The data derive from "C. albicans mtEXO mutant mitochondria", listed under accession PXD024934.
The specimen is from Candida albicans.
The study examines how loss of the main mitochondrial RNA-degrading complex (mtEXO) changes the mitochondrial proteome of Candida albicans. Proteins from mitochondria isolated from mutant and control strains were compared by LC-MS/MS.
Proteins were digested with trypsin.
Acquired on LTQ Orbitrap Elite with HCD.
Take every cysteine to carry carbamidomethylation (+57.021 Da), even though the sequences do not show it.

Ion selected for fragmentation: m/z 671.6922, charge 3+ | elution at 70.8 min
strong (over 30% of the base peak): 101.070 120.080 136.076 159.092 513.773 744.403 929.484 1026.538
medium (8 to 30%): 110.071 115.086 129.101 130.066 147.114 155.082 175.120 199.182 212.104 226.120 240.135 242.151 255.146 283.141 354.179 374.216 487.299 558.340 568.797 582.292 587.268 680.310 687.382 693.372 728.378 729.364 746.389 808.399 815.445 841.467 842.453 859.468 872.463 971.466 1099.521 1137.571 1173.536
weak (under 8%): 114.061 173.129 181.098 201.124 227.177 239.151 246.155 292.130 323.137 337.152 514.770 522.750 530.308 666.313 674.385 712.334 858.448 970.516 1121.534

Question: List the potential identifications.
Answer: QKVENFIQPGGAGEALQAR (very high)

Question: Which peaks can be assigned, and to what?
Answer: 175.120 (y1), 246.155 (y2), 374.216 (y3), 487.299 (y4), 558.340 (y5), 687.382 (y6), 744.403 (y7), 815.445 (y8), 872.463 (y9), 929.484 (y10), 1026.538 (y11), 513.773 (y11^2), 746.389 (b6), 859.468 (b7), 728.378 (b14^2), 1137.571 (y12-NH3), 568.797 (y12-H2O^2), 239.151 (b2-H2O), 240.135 (b2-NH3), 120.080 (b2-H2O^2), 582.292 (b5-NH3), 729.364 (b6-NH3), 841.467 (b7-H2O), 842.453 (b7-NH3), 970.516 (b8-NH3), 101.070 (a1), 155.082 (PG internal), 212.104 (PGG internal), 226.120 (QP internal), 242.151 (IQ internal), 283.141 (QPG internal)

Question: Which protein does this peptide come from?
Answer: Carnitine O-acetyltransferase, mitochondrial (CAT2, Q5AMQ5), residues 79 to 97.

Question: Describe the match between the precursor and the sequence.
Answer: A theoretical m/z of 671.6886 puts the error at +5.4 ppm.

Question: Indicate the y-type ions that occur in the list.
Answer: y1, y2, y3, y4, y5, y6, y7, y8, y9, y10 and y11.